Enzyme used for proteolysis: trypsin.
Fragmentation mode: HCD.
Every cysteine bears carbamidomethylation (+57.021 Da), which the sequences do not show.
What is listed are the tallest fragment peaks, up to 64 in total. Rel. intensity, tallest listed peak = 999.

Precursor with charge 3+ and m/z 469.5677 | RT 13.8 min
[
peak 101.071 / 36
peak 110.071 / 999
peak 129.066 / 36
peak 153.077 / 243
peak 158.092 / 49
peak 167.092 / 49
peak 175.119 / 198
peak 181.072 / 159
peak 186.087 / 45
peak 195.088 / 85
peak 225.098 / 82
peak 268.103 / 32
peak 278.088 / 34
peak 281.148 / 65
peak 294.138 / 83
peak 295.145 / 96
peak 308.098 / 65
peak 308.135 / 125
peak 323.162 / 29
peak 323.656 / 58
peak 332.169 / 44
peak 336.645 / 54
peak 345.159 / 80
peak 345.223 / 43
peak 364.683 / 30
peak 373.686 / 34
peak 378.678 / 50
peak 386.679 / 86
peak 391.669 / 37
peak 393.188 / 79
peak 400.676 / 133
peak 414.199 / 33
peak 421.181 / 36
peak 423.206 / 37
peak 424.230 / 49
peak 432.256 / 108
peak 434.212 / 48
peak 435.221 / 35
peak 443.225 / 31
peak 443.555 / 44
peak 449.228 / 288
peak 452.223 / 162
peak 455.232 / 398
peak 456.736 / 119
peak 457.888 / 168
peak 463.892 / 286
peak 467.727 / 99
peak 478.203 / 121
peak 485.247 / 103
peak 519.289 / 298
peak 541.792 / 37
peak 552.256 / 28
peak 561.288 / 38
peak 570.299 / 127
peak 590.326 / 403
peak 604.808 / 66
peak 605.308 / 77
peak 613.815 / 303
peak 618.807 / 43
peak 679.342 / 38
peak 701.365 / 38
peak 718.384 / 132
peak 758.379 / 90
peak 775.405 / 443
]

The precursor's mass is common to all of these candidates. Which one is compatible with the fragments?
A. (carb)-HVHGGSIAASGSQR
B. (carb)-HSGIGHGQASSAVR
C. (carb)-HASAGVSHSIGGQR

Candidate B. Tally of matched b and y ions: 4 for A, 15 for B and 3 for C.

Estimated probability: 99%
Assigned peaks: y1 (175.119), y3 (345.223), y4 (432.256), y5 (519.289), y6 (590.326), y7 (718.384), y8 (775.405), y9++ (456.736), y10++ (485.247), y11++ (541.792), y12++ (570.299), y13++ (613.815), b1 (181.072), b2 (268.103), b7++ (345.159), y1-NH3 (158.092), y7-NH3 (701.365), y8-NH3 (758.379), y13-H2O++ (604.808), y13-NH3++ (605.308), b8-NH3++ (400.676), a1 (153.077), precursor-NH3+++ (463.892), internal GH-CO (167.092), internal GQ (186.087), internal GH (195.088), imm Q (101.071), imm H (110.071)